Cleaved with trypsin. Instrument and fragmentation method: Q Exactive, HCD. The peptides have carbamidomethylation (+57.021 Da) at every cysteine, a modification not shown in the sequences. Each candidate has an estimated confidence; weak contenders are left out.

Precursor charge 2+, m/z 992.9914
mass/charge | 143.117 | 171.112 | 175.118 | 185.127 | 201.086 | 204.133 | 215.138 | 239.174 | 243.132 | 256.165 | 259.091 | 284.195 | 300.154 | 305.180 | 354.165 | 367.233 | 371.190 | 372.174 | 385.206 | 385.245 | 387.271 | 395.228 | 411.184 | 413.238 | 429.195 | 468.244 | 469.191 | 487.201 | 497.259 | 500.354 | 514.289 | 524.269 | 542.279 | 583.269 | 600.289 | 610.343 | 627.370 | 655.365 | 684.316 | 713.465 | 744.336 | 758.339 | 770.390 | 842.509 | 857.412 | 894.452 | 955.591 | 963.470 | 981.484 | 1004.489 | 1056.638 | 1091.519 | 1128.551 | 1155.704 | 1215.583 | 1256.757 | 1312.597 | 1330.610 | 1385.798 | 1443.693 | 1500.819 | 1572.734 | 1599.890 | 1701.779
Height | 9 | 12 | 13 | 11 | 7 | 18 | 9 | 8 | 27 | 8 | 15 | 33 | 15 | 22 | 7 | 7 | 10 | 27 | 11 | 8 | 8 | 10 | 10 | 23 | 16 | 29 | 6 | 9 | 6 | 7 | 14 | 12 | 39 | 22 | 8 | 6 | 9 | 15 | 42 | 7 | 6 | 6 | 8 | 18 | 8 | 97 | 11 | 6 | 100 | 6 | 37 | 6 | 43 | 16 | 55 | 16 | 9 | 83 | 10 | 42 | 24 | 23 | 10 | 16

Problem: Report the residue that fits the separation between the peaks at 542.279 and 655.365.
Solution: A difference of 113.086 is observed; it matches leucine or isoleucine (L/I), residue mass 113.084.

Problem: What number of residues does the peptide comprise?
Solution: 18 residues.

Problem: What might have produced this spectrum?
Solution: GLIEELDSFSPITDYTGK
Reliability: almost certain, 99%

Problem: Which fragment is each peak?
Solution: 143.117: a2, 171.112: b2, 204.133: y2, 215.138: int IT, 243.132: int IE, 259.091: int EE, 284.195: b3, 305.180: y3, 354.165: int IEE-18, 372.174: int IEE, 385.245: a4, 395.228: b4-18, 413.238: b4, 468.244: y4, 487.201: int EELD, 524.269: b5-18, 542.279: b5, 583.269: y5, 627.370: a6, 655.365: b6, 684.316: y6, 770.390: b7, 894.452: y8, 963.470: y9-18, 981.484: y9, 1004.489: b9, 1091.519: b10, 1128.551: y10, 1215.583: y11, 1312.597: y12-18, 1330.610: y12, 1443.693: y13, 1572.734: y14, 1701.779: y15

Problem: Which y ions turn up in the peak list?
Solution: y2, y3, y4, y5, y6, y8, y9, y10, y11, y12, y13, y14 and y15.

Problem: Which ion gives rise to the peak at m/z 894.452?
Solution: You are looking at y8 at m/z 894.452, which corresponds to the last 8 residues (PITDYTGK), charge 1+.

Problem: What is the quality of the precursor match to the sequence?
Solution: Calc. m/z 992.9911, error +0.3 ppm.

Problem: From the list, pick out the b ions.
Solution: b2, b3, b4, b5, b6, b7, b9 and b10.